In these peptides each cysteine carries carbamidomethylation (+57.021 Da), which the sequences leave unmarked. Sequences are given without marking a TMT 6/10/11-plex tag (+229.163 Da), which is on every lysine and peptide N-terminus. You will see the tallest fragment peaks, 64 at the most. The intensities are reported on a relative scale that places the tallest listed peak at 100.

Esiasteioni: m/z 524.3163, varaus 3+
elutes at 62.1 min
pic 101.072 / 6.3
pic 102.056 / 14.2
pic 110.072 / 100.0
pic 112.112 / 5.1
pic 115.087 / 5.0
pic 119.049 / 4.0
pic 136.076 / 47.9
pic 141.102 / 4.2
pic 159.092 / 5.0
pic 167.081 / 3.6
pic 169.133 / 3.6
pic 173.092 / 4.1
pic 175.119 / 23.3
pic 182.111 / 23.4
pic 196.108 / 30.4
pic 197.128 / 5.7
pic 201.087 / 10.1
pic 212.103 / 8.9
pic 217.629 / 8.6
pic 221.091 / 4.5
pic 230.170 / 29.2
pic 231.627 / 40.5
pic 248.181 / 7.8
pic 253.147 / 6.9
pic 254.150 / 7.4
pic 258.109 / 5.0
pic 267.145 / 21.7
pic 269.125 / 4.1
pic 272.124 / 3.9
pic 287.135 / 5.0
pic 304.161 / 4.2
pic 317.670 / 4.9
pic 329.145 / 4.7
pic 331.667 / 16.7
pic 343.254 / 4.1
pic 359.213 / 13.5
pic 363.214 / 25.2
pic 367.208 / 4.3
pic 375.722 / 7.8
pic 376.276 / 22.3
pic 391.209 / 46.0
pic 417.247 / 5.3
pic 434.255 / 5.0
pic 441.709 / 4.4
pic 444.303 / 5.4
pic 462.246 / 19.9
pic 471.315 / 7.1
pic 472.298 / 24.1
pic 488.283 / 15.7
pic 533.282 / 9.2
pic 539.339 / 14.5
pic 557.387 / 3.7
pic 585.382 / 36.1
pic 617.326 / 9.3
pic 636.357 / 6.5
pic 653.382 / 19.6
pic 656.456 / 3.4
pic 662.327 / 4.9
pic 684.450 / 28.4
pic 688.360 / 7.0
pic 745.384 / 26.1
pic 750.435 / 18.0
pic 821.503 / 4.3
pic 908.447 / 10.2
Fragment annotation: y1 376.28, y2 539.34, y3 653.38, y4 750.44, y4(2+) 375.72, b1 359.21, b2 472.30, b3 585.38, b4 684.45, b5 821.50, y3-NH3 636.36, y4-NH3(2+) 367.21, a2 444.30, a3 557.39, a4 656.46, E immonium 102.06, H immonium 110.07, Y immonium 136.08, cleaved tag 230.17
Peptide matches:
* EIIVHPNYK 99%
Modifications: only the fixed ones
Intensity explained: 45%
Bonds covered: 8 of 8
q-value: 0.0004
Order not shown by the fragments: none

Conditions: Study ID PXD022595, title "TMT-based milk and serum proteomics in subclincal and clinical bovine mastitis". Species: Bos taurus. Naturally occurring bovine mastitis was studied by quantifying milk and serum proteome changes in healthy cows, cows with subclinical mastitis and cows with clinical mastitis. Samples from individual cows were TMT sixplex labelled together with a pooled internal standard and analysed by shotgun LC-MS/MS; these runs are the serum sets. Conditions of this sample: material: serum. Protein cleavage by trypsin. Run on Q Exactive.